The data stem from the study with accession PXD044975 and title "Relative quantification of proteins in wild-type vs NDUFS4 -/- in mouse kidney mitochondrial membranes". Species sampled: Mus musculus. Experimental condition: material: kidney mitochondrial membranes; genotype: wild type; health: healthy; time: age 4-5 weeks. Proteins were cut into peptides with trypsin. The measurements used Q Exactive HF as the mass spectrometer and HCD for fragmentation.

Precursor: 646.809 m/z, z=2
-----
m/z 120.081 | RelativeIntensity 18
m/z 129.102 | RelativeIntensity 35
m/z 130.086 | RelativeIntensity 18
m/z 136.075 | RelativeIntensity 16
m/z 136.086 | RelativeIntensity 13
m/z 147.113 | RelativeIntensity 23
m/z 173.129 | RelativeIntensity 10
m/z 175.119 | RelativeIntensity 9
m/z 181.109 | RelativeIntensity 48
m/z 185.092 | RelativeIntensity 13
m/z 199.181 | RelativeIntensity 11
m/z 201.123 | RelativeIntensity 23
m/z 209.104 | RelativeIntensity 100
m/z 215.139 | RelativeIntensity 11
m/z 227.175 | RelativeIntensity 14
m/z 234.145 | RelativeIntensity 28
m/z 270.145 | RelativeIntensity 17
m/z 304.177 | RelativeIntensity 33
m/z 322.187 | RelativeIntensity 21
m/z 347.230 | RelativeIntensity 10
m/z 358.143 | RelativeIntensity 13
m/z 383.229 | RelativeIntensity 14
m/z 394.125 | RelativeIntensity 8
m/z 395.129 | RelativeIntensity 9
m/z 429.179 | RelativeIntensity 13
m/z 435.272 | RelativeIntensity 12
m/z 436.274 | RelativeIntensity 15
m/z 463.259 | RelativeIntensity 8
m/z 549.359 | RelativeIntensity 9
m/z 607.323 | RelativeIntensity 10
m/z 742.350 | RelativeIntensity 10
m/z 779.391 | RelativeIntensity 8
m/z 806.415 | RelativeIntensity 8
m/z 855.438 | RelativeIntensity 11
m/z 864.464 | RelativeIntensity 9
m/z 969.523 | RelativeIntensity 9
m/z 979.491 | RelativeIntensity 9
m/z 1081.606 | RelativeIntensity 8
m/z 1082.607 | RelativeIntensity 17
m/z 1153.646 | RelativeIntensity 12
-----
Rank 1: DTPDGSILMSTR
Reliability: favoured
Ion assignments:
-----
m/z 120.081 | RelativeIntensity 18 | assignment ?
m/z 129.102 | RelativeIntensity 35 | assignment ?
m/z 130.086 | RelativeIntensity 18 | assignment ?
m/z 136.075 | RelativeIntensity 16 | assignment ?
m/z 136.086 | RelativeIntensity 13 | assignment ?
m/z 147.113 | RelativeIntensity 23 | assignment ?
m/z 173.129 | RelativeIntensity 10 | assignment ?
m/z 175.119 | RelativeIntensity 9 | assignment y1
m/z 181.109 | RelativeIntensity 48 | assignment ?
m/z 185.092 | RelativeIntensity 13 | assignment ?
m/z 199.181 | RelativeIntensity 11 | assignment ?
m/z 201.123 | RelativeIntensity 23 | assignment ?
m/z 209.104 | RelativeIntensity 100 | assignment ?
m/z 215.139 | RelativeIntensity 11 | assignment ?
m/z 227.175 | RelativeIntensity 14 | assignment ?
m/z 234.145 | RelativeIntensity 28 | assignment ?
m/z 270.145 | RelativeIntensity 17 | assignment ?
m/z 304.177 | RelativeIntensity 33 | assignment ?
m/z 322.187 | RelativeIntensity 21 | assignment ?
m/z 347.230 | RelativeIntensity 10 | assignment ?
m/z 358.143 | RelativeIntensity 13 | assignment ?
m/z 383.229 | RelativeIntensity 14 | assignment ?
m/z 394.125 | RelativeIntensity 8 | assignment ?
m/z 395.129 | RelativeIntensity 9 | assignment ?
m/z 429.179 | RelativeIntensity 13 | assignment ?
m/z 435.272 | RelativeIntensity 12 | assignment ?
m/z 436.274 | RelativeIntensity 15 | assignment ?
m/z 463.259 | RelativeIntensity 8 | assignment ?
m/z 549.359 | RelativeIntensity 9 | assignment ?
m/z 607.323 | RelativeIntensity 10 | assignment y5
m/z 742.350 | RelativeIntensity 10 | assignment ?
m/z 779.391 | RelativeIntensity 8 | assignment ?
m/z 806.415 | RelativeIntensity 8 | assignment ?
m/z 855.438 | RelativeIntensity 11 | assignment ?
m/z 864.464 | RelativeIntensity 9 | assignment y8
m/z 969.523 | RelativeIntensity 9 | assignment ?
m/z 979.491 | RelativeIntensity 9 | assignment y9
m/z 1081.606 | RelativeIntensity 8 | assignment ?
m/z 1082.607 | RelativeIntensity 17 | assignment ?
m/z 1153.646 | RelativeIntensity 12 | assignment ?
-----